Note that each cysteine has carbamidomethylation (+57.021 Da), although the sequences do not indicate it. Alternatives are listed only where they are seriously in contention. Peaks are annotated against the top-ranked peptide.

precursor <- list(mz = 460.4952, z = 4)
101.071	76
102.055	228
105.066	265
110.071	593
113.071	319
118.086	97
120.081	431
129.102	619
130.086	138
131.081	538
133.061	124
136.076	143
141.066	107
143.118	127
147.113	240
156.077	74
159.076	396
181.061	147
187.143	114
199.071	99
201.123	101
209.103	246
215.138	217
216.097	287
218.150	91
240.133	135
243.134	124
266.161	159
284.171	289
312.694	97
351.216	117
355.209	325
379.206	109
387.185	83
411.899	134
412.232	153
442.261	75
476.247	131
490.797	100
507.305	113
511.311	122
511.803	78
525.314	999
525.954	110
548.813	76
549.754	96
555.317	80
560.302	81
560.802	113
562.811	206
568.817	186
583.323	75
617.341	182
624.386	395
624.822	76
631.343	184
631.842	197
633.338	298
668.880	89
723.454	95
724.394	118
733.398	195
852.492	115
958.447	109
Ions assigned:
147.113 → y1
284.171 → y2
355.209 → y3
525.314 → y5
624.386 → y6
312.694 → y6++
723.454 → y7
852.492 → y8
490.797 → y9++
555.317 → y10++
668.880 → y12++
733.398 → y13++
159.076 → b2
129.102 → y1-H2O
130.086 → y1-NH3
266.161 → y2-H2O
724.394 → y13-H2O++
141.066 → b2-H2O
549.754 → b10-H2O++
131.081 → a2
209.103 → AH internal
215.138 → IE-CO internal
216.097 → SQ internal
243.134 → IE internal
379.206 → GIAH internal
387.185 → EKE internal
101.071 → immonium Q
102.055 → immonium E
110.071 → immonium H
What it could be:
#1 GTSQENIEKEVVGIAHK: high, 99%
Modified residues: none | Chemical formula: C78H131N23O28 | Mass error: -0.9 ppm | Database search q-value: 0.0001 | Species: Homo sapiens | Observed mass: 1837.952 Da | Order not shown by the fragments: G1-T2, S3-Q4, N6-I7, G13-I14

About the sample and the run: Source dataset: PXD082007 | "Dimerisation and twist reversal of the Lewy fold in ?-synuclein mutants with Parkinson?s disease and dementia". Sampled organism(s): Homo sapiens. Conditions of this sample: material: brain; extract: sarkosyl-insoluble fraction; method: label-free LC-MS/MS, Q Exactive Plus. The protease here was trypsin. Fragmentation: HCD.